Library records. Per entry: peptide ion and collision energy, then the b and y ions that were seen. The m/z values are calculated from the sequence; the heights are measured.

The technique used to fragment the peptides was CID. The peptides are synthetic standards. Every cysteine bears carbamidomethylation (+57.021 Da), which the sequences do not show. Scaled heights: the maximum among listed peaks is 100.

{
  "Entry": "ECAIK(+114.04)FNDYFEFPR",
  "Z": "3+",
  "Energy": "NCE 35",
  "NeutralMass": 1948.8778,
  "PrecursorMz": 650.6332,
  "mass": [272.17,274.64,290.08,348.18,361.12,419.24,429.71,432.21,474.20,487.22,489.23,544.25,546.74,548.28,617.78,628.27,695.35,701.81,716.34,738.85,766.33,795.39,830.91,839.86,858.41,863.41,888.39,910.92,973.44,977.45,1087.48,1092.48,1234.55,1255.54],
  "intensity": [26,2,4,14,5,51,10,1,9,4,2,13,5,76,55,9,100,13,6,85,6,35,26,2,23,5,1,2,14,1,5,1,1,1],
  "label": ["y2","y4(2+)","b2","y5(2+)","b3","y3","y6(2+)","b6(2+)","b4","y7(2+)","b7(2+)","y8(2+)","b8(2+)","y4","y9(2+)","b9(2+)","y5","b10(2+)","b5","y10(2+)","b11(2+)","y11(2+)","y12(2+)","b12(2+)","y6","b6","b13(2+)","y13(2+)","y7","b7","y8","b8","y9","b9"]
}

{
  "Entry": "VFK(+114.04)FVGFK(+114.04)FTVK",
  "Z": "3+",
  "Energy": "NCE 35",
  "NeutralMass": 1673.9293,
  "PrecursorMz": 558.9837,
  "mass": [246.18,247.14,347.23,368.21,442.26,470.77,489.28,494.30,520.30,591.33,593.83,636.35,664.86,715.39,735.42,736.44,764.92,788.44,792.44,883.50,939.51,940.53,1039.59],
  "intensity": [3,14,7,6,19,28,19,23,7,9,10,10,6,100,15,25,16,57,7,5,3,18,2],
  "label": ["y2","b2","y3","b5(2+)","y6(2+)","y7(2+)","b3","y4","y8(2+)","b8(2+)","y9(2+)","b4","b9(2+)","b10(2+)","b5","y5","b11(2+)","y11(2+)","b6","y6","b7","y7","y8"]
}

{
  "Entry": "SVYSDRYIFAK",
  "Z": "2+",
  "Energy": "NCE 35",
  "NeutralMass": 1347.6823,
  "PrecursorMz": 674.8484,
  "mass": [218.15,350.17,354.67,365.22,399.24,437.20,478.30,500.27,552.23,566.28,581.80,601.80,631.33,641.37,708.33,797.47,871.39,912.49,984.48,999.53,1131.55,1162.59,1202.58],
  "intensity": [12,6,2,32,4,2,14,10,11,2,100,1,7,8,10,48,19,8,99,27,70,34,96],
  "label": ["y2","b3","b6(2+)","y3","y6(2+)","b4","y4","y8(2+)","b5","b9(2+)","y9(2+)","b10(2+)","y10(2+)","y5","b6","y6","b7","y7","b8","y8","b9","y9","b10"]
}

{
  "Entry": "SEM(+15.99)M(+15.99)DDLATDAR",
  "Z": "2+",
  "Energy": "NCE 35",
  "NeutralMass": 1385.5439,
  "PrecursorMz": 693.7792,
  "mass": [246.16,361.18,364.12,462.23,511.15,512.22,533.27,585.74,626.18,646.35,650.26,741.21,761.38,854.29,876.41,925.33,1023.44,1026.38,1141.40,1170.48,1212.44],
  "intensity": [17,12,3,27,3,1,36,100,7,14,2,7,12,14,14,16,17,6,9,4,3],
  "label": ["y2","y3","b3","y4","b4","y9(2+)","y5","y10(2+)","b5","y6","y11(2+)","b6","y7","b7","y8","b8","y9","b9","b10","y10","b11"]
}

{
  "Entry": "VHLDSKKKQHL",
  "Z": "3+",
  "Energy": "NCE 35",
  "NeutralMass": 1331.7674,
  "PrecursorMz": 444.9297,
  "mass": [237.13,269.16,327.21,340.69,350.22,391.26,397.22,404.74,434.77,465.25,468.78,492.29,525.31,532.81,548.83,552.28,601.34,617.36,653.41,680.37],
  "intensity": [35,3,4,26,6,3,6,3,85,30,1,25,9,3,100,7,32,30,6,3],
  "label": ["b2","y2","y5(2+)","b6(2+)","b3","y6(2+)","y3","b7(2+)","y7(2+)","b4","b8(2+)","y8(2+)","y4","b9(2+)","y9(2+)","b5","b10(2+)","y10(2+)","y5","b6"]
}

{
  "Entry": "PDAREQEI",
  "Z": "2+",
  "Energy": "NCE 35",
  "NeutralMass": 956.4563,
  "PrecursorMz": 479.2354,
  "mass": [213.09,261.14,285.14,349.17,389.20,413.69,440.23,569.27,674.35,697.33,745.38,826.37,860.41],
  "intensity": [6,2,1,7,1,100,6,6,3,16,13,15,8],
  "label": ["b2","y2","b5(2+)","b6(2+)","y3","b7(2+)","b4","b5","y5","b6","y6","b7","y7"]
}

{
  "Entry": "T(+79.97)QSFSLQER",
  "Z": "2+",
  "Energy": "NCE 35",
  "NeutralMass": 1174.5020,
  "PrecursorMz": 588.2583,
  "mass": [175.12,304.16,310.08,390.21,397.11,432.22,433.72,497.75,544.18,545.30,631.21,632.34,744.30,779.40,866.44,872.35,1001.40],
  "intensity": [5,28,49,2,23,54,17,5,55,44,10,95,16,52,100,12,8],
  "label": ["y1","y2","b2","y6(2+)","b3","y3","y7(2+)","y8(2+)","b4","y4","b5","y5","b6","y6","y7","b7","b8"]
}

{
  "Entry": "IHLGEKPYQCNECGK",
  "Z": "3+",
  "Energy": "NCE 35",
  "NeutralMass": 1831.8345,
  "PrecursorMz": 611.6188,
  "mass": [251.15,364.16,578.23,642.28,735.31,767.28,791.85,1155.46],
  "intensity": [16,10,2,2,26,2,100,3],
  "label": ["b2","y3","y9(2+)","y10(2+)","y12(2+)","y6","y13(2+)","y9"]
}

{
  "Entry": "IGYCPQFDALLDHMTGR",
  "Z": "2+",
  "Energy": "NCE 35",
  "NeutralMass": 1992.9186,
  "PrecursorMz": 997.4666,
  "mass": [333.19,334.18,464.23,494.21,507.26,564.78,591.26,601.29,638.31,702.34,716.31,719.32,750.87,765.86,829.40,830.88,831.38,866.39,881.90,910.41,912.41,940.92,942.48,981.41,1013.52,1052.45,1128.55,1165.53,1275.61,1278.62,1393.65,1403.67,1500.73,1530.70,1660.76,1661.75,1762.79,1819.81],
  "intensity": [4,6,13,13,3,2,1,73,5,7,48,8,34,1,39,40,36,26,3,2,41,24,34,38,64,8,43,15,28,12,18,6,100,11,1,9,6,3],
  "label": ["y3","b3","y4","b4","y9(2+)","y10(2+)","b5","y5","y11(2+)","y12(2+)","y6","b6","y13(2+)","b13(2+)","y7","y14(2+)","b14(2+)","b7","b15(2+)","b16(2+)","y15(2+)","y16(2+)","y8","b8","y9","b9","y10","b10","y11","b11","b12","y12","y13","b13","y14","b14","b15","b16"]
}

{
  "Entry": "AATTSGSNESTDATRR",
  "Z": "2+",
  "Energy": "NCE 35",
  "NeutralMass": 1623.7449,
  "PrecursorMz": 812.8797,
  "mass": [244.13,331.22,432.21,468.23,503.30,525.25,568.77,576.26,597.28,618.33,640.79,690.31,691.32,719.38,725.82,741.84,777.36,819.35,906.38,935.45,1007.43,1049.50,1122.45,1136.53,1193.49,1280.58,1450.64],
  "intensity": [2,3,3,3,100,5,8,4,16,6,15,4,19,5,3,25,9,8,2,4,2,1,37,1,2,2,27],
  "label": ["b3","y2","b5","y8(2+)","y4","y9(2+)","y10(2+)","b7","y11(2+)","y5","y12(2+)","b8","y13(2+)","y6","b15(2+)","y14(2+)","y15(2+)","b9","b10","y8","b11","y9","b12","y10","b13","y12","b15"]
}

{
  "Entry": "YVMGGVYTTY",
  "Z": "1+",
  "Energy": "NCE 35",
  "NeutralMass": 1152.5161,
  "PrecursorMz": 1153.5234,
  "mass": [384.18,394.18,508.22,547.24,607.29,646.31,703.33,760.35,770.35,871.40,891.39,972.45,990.46],
  "intensity": [3,2,27,12,81,6,3,19,100,69,70,98,5],
  "label": ["y3","b3","b5","y4","b6","y5","y6","y7","b7","b8","y8","b9","y9"]
}

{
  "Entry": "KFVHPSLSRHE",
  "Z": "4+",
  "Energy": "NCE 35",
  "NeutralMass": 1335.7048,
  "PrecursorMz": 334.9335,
  "mass": [148.06,256.65,276.17,321.17,348.70,354.52,364.69,397.22,403.54,413.21,481.74,512.30,528.25,531.28],
  "intensity": [5,5,100,5,2,4,4,17,43,41,4,5,1,2],
  "label": ["y1","b4(2+)","b2","y5(2+)","b6(2+)","y9(3+)","y6(2+)","b10(3+)","y10(3+)","y7(2+)","y8(2+)","b4","y4","y9(2+)"]
}

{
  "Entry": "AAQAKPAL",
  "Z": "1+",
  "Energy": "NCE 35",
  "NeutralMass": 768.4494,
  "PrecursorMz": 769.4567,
  "mass": [271.14,300.19,342.18,428.29,470.27,499.32,567.32,627.38,638.36,698.42],
  "intensity": [43,3,100,8,35,5,7,3,21,2],
  "label": ["b3","y3","b4","y4","b5","y5","b6","y6","b7","y7"]
}

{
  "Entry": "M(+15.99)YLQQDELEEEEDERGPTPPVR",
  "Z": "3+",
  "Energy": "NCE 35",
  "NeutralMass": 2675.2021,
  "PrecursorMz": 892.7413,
  "mass": [311.11,424.19,440.26,468.29,504.78,552.25,562.30,626.82,666.39,680.31,691.34,723.41,755.86,795.33,820.38,876.92,879.52,924.38,941.44,977.40,998.96,1008.56,1037.46,1054.44,1062.99,1104.97,1127.02,1166.50,1183.56,1251.55,1265.09],
  "intensity": [9,20,3,3,10,4,4,4,2,4,7,4,13,3,18,15,2,1,20,2,50,4,2,26,61,1,91,9,100,1,5],
  "label": ["b2","b3","y8(2+)","y4","y9(2+)","b4","y10(2+)","y11(2+)","y6","b5","y12(2+)","y7","y13(2+)","b6","y14(2+)","y15(2+)","y8","b7","y16(2+)","b15(2+)","y17(2+)","y9","b8","b17(2+)","y18(2+)","b18(2+)","y19(2+)","b9","y20(2+)","b21(2+)","y21(2+)"]
}